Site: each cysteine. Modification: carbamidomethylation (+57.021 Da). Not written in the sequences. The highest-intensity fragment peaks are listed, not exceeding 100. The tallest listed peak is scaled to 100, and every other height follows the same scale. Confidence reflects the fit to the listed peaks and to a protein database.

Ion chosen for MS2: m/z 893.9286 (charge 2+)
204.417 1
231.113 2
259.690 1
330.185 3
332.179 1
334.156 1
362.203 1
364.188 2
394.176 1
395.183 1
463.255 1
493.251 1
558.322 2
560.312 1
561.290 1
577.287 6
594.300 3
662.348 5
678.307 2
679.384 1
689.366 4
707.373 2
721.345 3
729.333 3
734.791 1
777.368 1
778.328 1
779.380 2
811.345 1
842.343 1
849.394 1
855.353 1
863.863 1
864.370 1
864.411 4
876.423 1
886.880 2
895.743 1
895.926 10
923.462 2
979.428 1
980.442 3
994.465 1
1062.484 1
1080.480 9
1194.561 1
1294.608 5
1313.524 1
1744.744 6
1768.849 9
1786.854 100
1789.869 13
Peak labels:
mz,ion
1786.854,prec
1080.480,y10
662.348,y6
1294.608,y12
689.366,b6-H2O
864.411,y8
729.333,y13²⁺
594.300,b5
330.185,b3
707.373,b6
923.462,b8
231.113,b2
364.188,VYT internal
679.384,a6
777.368,y7
493.251,b4
979.428,y9
394.176,MVY internal
561.290,y5
1062.484,y10-H2O
Interpretation: VMVYTLTDSDTNKDGK [confident]
Mods: none
Precursor error: -1.6 ppm
Explained intensity: 65%
Bond coverage: 10 of 15
Order not fixed by the main ion series: V1-M2, N12-K16

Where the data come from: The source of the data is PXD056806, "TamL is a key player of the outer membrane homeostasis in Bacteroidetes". The biological source of the sample is Flavobacterium johnsoniae. Sample details: medium: CYE medium. The enzyme used for digestion was trypsin. The instrument was timsTOF Pro.